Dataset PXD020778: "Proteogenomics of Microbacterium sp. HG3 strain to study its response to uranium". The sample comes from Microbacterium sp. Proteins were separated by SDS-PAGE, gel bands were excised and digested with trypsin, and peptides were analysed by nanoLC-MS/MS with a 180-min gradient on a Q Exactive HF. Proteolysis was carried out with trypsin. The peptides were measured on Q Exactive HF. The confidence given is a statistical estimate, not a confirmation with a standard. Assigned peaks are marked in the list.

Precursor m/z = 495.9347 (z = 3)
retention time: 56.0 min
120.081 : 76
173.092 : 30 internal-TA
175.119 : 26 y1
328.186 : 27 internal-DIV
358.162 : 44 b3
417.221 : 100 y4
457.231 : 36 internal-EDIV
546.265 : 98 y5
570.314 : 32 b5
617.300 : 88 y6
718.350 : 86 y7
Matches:
* IEDIVVVTAEGGQR (very high)
Chemical formula: C63H108N18O23
Calculated mass: 1484.7835 Da
Bonds covered: 7 of 13
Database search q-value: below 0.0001
Measured neutral mass: 1484.782 Da
Stretches of unproven order: I1-D3, I4-V5, G11-Q13